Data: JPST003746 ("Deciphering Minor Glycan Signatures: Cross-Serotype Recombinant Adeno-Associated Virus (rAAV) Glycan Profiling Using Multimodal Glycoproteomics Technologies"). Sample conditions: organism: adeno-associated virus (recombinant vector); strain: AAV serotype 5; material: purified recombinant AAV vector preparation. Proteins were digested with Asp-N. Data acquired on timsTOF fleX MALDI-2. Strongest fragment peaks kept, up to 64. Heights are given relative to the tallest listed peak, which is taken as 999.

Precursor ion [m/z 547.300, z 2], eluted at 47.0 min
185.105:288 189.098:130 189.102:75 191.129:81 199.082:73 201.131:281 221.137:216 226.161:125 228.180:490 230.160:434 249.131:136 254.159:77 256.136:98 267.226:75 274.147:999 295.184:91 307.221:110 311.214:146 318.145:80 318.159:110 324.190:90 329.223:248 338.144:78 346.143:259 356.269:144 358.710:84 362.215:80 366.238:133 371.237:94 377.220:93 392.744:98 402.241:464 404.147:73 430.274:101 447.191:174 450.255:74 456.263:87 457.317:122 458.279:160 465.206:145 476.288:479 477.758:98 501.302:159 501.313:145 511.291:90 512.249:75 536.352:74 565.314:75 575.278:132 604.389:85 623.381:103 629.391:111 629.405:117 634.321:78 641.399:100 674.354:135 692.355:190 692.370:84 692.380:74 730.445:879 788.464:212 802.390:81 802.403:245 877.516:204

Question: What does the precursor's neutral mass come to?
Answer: The expression (m/z − 1.00728) × 2 evaluates to 1092.585 Da.

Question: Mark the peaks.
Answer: 402.241: y4+, 501.302: y5+ +V, 629.405: y6+ +K, 730.445: y7+ +T, 877.516: y8+ +F, 465.206: b4+, 692.355: b6+ +KV, 346.143: b3-H2O+, 447.191: b4-H2O+, 575.278: b5-H2O+, 674.354: b6-H2O+, 450.255: b8-H2O++, 356.269: int KVK, 377.220: int FTK, 457.317: int TKVK, 476.288: int FTKV

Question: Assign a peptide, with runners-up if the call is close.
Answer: DTFTKVKPSA
Match probability: 99%

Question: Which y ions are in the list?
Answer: y4, y5, y6, y7 and y8.

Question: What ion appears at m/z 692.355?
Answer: m/z 692.355 is assigned as b6+, that is, the first 6 residues (DTFTKV), charge 1+.

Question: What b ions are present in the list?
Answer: b4 and b6.